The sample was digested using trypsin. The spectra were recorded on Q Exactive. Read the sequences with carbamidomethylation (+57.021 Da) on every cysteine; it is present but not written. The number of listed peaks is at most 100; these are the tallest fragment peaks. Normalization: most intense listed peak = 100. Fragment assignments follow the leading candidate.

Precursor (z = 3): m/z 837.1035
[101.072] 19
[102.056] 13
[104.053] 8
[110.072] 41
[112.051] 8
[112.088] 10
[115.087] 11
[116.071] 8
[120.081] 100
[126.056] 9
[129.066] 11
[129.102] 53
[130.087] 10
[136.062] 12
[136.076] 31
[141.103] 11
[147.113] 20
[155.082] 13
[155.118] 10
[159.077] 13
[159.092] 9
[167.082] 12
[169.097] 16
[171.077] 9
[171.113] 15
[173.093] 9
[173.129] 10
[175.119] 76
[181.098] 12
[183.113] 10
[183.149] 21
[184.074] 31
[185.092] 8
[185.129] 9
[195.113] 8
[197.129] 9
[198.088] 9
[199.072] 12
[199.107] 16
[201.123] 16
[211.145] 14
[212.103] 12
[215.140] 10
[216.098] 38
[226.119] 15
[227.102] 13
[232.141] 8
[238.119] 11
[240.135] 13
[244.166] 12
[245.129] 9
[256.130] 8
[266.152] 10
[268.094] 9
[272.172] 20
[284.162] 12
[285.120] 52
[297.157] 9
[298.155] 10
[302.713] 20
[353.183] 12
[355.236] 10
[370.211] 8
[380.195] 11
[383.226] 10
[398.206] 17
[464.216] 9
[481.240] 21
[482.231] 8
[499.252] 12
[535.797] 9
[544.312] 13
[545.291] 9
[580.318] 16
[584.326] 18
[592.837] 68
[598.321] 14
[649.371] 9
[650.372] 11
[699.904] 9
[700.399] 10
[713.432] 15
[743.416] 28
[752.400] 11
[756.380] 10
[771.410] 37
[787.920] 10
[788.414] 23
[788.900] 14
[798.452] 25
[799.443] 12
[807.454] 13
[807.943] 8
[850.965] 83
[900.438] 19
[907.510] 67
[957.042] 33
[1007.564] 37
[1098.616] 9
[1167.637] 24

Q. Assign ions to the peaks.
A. 101.072 (imm Q), 110.072 (imm H), 112.088 (imm R-NH3), 167.082 (int(PS-H2O)), 173.129 (int(TV-CO)), 175.119 (y1), 183.113 (int(TV-H2O)), 183.149 (int(LP-CO)), 185.092 (int(PS)), 195.113 (int(PP)), 197.129 (int(LT-H2O)), 198.088 (b2-H2O), 199.072 (b2-NH3), 201.123 (int(TV)), 211.145 (int(LP)), 215.140 (int(LT)), 216.098 (b2), 226.119 (int(PQ)), 285.120 (b3-H3PO4), 398.206 (b4-H3PO4), 499.252 (b5-H3PO4), 535.797 (y9-NH3++), 544.312 (y9++), 584.326 (y10-NH3++), 592.837 (y10++), 598.321 (b6-H3PO4), 650.372 (y5), 699.904 (y12++), 743.416 (y13++), 807.454 (y14++), 850.965 (y15++), 907.510 (y16++), 957.042 (y17++), 1007.564 (y18++), 1098.616 (y20-H3PO4++), 1167.637 (y10-NH3)

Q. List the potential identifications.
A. TNS(ph)LTVISQSTLPPPSRPQHLR, secure

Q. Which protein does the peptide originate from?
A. MADS-box MEF2 type transcription factor MIG1 (NCU02558, Q7SHQ7), residues 429 to 450.

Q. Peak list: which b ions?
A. b2.